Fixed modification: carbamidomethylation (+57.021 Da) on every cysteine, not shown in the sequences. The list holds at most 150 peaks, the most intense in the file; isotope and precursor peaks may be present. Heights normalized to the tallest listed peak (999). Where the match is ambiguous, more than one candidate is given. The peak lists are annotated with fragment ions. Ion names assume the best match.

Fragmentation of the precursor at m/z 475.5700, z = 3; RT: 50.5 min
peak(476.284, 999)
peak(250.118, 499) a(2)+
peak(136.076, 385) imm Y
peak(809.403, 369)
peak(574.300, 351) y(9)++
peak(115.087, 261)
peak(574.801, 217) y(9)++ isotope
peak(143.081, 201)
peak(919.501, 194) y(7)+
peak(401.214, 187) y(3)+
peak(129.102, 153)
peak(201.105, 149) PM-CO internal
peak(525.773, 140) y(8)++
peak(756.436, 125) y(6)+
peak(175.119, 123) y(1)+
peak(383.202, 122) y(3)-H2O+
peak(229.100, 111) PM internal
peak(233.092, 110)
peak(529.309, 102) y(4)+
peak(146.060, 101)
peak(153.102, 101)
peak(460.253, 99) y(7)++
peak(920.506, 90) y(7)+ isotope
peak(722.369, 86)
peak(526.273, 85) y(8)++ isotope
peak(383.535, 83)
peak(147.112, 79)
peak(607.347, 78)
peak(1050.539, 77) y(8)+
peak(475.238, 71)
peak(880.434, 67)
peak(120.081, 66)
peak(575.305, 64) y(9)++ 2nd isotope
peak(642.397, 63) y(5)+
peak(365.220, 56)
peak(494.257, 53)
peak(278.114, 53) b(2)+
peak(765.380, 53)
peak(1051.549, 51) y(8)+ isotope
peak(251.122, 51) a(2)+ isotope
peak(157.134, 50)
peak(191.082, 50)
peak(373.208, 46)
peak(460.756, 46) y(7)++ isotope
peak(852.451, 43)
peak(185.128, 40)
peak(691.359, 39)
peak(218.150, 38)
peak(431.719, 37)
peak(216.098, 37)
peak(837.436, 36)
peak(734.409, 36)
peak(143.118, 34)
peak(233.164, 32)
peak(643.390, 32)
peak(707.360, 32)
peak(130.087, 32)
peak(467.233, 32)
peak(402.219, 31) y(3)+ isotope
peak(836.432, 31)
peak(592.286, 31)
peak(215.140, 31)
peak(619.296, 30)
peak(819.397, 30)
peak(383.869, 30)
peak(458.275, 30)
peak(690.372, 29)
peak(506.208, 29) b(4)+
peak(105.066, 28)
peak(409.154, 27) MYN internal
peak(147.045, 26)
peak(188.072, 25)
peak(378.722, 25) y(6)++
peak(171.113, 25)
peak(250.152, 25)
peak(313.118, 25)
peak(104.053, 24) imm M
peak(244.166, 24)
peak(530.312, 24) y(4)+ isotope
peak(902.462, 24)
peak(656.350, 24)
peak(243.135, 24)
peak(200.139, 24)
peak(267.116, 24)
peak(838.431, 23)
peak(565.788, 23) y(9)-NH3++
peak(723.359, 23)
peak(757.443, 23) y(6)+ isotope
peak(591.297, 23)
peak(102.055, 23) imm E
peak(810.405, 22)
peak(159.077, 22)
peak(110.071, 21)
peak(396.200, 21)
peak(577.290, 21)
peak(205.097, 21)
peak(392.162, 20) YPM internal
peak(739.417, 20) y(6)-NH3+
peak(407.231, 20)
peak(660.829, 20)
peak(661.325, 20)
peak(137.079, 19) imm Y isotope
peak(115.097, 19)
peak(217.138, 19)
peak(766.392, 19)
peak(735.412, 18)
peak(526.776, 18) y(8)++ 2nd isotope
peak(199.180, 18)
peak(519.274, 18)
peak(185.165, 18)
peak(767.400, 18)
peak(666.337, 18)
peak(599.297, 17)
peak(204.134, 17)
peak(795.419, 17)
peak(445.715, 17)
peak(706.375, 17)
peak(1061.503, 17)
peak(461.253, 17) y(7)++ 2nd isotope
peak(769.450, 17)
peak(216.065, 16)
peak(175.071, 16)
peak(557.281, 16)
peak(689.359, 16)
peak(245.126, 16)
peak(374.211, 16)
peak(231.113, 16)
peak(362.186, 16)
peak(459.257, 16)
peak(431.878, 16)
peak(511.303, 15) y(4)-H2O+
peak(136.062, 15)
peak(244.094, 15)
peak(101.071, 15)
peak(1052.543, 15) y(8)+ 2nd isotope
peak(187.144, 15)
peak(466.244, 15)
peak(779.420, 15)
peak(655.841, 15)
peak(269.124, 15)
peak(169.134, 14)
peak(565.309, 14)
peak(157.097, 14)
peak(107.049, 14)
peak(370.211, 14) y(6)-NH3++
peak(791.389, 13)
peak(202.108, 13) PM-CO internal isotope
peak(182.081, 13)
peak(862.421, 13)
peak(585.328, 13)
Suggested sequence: NYPMYNLKPER
Estimated confidence: secure
Molecular formula: C64H97N17O18S; Monoisotopic mass: 1423.6918 Da; Intensity explained: 42%; Backbone bonds with an ion: 8 of 10; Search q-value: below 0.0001; Neutral mass: 1423.688 Da
Likely co-fragmented peptide: AASDLEFAK [z=2] - 143.081 b(2)+, 147.112 y(1)+, 218.150 y(2)+, 365.220 y(3)+, 494.257 y(4)+, 607.347 y(5)+, 722.369 y(6)+, 809.403 y(7)+, 880.434 y(8)+

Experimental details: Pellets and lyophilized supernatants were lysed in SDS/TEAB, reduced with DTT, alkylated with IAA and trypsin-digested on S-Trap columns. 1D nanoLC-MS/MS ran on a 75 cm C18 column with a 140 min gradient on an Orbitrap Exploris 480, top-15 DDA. The digestion used trypsin. Acquired on Orbitrap Exploris 480 with HCD.